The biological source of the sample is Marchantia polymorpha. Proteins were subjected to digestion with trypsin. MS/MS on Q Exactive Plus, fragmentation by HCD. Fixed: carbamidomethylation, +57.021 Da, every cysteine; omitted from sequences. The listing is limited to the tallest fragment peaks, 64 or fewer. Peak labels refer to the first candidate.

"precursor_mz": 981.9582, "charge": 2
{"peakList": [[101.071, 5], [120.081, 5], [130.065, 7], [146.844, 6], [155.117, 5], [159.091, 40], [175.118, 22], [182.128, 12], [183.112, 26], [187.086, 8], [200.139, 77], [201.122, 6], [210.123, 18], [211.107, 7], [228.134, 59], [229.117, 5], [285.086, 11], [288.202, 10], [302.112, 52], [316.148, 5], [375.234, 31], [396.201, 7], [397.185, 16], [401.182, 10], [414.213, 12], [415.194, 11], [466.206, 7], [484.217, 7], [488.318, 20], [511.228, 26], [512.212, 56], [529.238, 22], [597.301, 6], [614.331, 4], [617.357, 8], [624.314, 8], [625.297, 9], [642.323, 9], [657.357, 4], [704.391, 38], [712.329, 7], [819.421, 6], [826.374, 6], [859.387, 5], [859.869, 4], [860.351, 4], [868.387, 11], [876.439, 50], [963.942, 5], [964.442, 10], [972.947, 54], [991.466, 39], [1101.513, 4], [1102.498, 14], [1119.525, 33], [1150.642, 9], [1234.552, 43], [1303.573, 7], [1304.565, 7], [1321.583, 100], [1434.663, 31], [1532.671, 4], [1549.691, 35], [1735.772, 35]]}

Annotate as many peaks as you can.
y1 at 175.118 | y2 at 288.202 | y3 at 375.234 | y4 at 488.318 | y5 at 617.357 | y6 at 704.391 | y7 at 819.421 | y8 at 876.439 | y9 at 991.466 | y10 at 1119.525 | y11 at 1234.552 | y12 at 1321.583 | y13 at 1434.663 | y14 at 1549.691 | y15 at 1735.772 | y15^2 at 868.387 | b2 at 228.134 | b3 at 414.213 | b4 at 529.238 | b5 at 642.323 | y10-H2O at 1101.513 | y10-NH3 at 1102.498 | y12-H2O at 1303.573 | y12-NH3 at 1304.565 | y14-NH3 at 1532.671 | y15-H2O^2 at 859.387 | y15-NH3^2 at 859.869 | b2-H2O at 210.123 | b2-NH3 at 211.107 | b3-H2O at 396.201 | b3-NH3 at 397.185 | b4-H2O at 511.228 | b4-NH3 at 512.212 | b5-H2O at 624.314 | b5-NH3 at 625.297 | b6-NH3 at 712.329 | b7-H2O at 826.374 | a1 at 101.071 | a2 at 200.139 | a5 at 614.331 | precursor-H2O^2 at 972.947 | internal LS-H2O at 183.112 | internal LS at 201.122 | internal DL at 229.117 | internal WD at 302.112 | internal DLS at 316.148 | internal VWD at 401.182 | internal WDL at 415.194 | imm. W at 159.091

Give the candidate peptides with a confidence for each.
QVWDLSDQDGDSELSLR
Match probability: 99%
Other possibilities: none found

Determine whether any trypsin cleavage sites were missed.
No site was missed.

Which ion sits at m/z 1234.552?
The ion observed at m/z 1234.552 is y11. It represents the last 11 residues (DQDGDSELSLR), charge 1+.

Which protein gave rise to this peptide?
Uncharacterized protein (AXG93_48s1110, A0A176VWI1), residues 440 to 456; the same sequence is also encoded elsewhere (other genes: 1).

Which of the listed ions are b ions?
b2, b3, b4 and b5.